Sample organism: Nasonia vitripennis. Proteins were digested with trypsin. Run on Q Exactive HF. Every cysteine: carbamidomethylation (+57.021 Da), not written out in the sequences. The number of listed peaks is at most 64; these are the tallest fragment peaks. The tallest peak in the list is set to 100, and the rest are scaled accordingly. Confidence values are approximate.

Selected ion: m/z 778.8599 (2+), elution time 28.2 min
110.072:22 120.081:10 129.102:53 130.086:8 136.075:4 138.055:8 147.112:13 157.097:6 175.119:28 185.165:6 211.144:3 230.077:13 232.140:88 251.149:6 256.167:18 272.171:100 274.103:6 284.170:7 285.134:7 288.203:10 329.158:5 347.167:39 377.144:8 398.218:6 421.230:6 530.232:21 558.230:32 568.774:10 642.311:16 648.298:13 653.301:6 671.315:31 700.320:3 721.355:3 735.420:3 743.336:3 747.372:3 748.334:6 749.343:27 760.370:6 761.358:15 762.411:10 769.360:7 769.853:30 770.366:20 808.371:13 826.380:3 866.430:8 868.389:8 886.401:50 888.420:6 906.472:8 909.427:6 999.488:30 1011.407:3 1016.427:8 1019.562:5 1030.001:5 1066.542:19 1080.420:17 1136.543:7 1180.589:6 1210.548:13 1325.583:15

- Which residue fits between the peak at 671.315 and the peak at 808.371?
  Between the peaks lies a gap of 137.056, matching histidine (H), for which the residue mass is 137.059.

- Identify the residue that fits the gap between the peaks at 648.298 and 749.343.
  A difference of 101.045 is observed; it matches threonine (T), residue mass 101.048.

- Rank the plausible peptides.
  ASDFHLHTSVDN[+0.9840]GR (prob. 99%)

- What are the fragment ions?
  H immonium 110.072, F immonium 120.081, y1 175.119, y2 232.140, HL internal 251.149, b3 274.103, FH internal 285.134, y3-H2O 329.158, y3 347.167, FHL internal 398.218, a5 530.232, b5 558.230, y10^2+ 568.774, y11^2+ 642.311, y6 648.298, b6-H2O 653.301, b6 671.315, y13^2+ 743.336, y7 749.343, parent-H2O^2+ 769.853, b7 808.371, y8-H2O 868.389, y8 886.401, b8 909.427, y9 999.488, y10 1136.543, b11 1210.548, b12 1325.583

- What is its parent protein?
  Voltage-dependent anion-selective channel protein 3 (100120516, A0A7M7GKF6), residues 175 to 188.